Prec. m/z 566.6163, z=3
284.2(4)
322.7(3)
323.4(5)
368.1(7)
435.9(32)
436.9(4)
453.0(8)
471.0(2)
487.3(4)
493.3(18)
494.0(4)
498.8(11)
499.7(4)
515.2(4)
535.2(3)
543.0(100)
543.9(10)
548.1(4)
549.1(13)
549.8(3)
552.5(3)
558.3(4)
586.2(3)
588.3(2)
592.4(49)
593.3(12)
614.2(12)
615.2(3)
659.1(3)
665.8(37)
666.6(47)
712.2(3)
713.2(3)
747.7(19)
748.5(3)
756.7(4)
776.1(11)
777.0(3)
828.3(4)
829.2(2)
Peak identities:
y9^2 543.0
y10^2 592.4
y11^2 665.8
y7^2 435.9
y12^2 747.7
y8^2 493.3
b5 614.2
y13^2 776.1
y12^3 498.8
b3 368.1
b7 828.3
b4 515.2
b6 713.2
a5 586.2
y5^2 322.7
b5+i 615.2
b7+i 829.2
Candidate: FGYFVVDPETRPDR (99%)
Chemical formula: C78H112N20O23
Calculated mass: 1696.8209 Da
Precursor mass error: +3.6 ppm
Bonds covered: 8 of 13
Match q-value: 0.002
Protein match: glutamine--tRNA ligase (Tb09.160.3730, Q38F32)

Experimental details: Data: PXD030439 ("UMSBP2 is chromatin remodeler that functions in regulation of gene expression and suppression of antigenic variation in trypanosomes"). The sample was taken from Trypanosoma brucei. The sample: material: cell lysate; treatment: affinity pull-down with TbUMSBP2 bait; extract: high-salt eluate, SDS-PAGE gel band, tryptic digest. The protein sample was treated with trypsin for digestion. Spectra were acquired by CID fragmentation; the instrument was LTQ Orbitrap. Fragments were measured at unit resolution, so match them within 0.5 m/z.